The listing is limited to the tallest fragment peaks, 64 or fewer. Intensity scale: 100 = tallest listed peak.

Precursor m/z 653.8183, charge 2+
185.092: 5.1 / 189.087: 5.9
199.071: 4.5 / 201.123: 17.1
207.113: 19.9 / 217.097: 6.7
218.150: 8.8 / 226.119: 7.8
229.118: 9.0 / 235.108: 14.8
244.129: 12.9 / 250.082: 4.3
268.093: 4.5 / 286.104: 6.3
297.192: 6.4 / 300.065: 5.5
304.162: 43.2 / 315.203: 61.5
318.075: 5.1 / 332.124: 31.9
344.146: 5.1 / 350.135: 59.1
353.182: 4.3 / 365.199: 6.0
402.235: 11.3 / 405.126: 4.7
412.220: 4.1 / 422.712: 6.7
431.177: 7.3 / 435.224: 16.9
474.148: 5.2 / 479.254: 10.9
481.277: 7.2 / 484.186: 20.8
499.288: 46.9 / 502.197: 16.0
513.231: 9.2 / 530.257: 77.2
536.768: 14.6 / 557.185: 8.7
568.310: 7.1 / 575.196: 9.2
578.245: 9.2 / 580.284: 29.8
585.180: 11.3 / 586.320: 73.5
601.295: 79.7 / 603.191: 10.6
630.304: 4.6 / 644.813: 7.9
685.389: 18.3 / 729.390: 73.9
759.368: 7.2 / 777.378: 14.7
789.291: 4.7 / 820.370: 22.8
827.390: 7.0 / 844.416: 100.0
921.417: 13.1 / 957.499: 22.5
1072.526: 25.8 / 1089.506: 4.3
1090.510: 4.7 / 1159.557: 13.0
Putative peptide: FSDIDKAPEER, probability 99%
Mods: none
Elemental formula: C56H87N15O21
Calculated mass: 1305.6201 Da
Matched intensity: 63%
From protein: Elongation factor Tu (tuf, Q8KAH0)
Measured neutral mass: 1305.622 Da
Termini: one end was not made by the enzyme
Residues whose order the peaks leave open: P8-E9, E10-R11
Fragment annotation: internal DI-CO 201.123; a2 207.113; b2-H2O 217.097; internal DI 229.118; b2 235.108; internal DK 244.129; internal KAP 297.192; y2 304.162; b3-H2O 332.124; internal DID 344.146; b3 350.135; y6²⁺ 365.199; internal DKAP 412.220; y7²⁺ 422.712; internal SDID 431.177; y8²⁺ 479.254; y4-NH3 513.231; y4 530.257; y9²⁺ 536.768; b5 578.245; y10²⁺ 580.284; y5 601.295; parent-H2O²⁺ 644.813; y6 729.390; b7-H2O 759.368; b7 777.378; y7-NH3 827.390; y7 844.416; y8 957.499; y9 1072.526; y10 1159.557

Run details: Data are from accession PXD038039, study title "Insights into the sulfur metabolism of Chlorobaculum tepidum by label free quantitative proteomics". The sample derives from Chlorobaculum tepidum TLS. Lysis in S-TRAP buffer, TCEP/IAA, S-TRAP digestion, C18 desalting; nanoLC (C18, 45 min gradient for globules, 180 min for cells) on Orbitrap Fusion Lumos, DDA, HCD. Sample conditions: material: whole cell lysate; time: 40 hours post incubation. The sample was digested using trypsin. How were the ions fragmented? By HCD.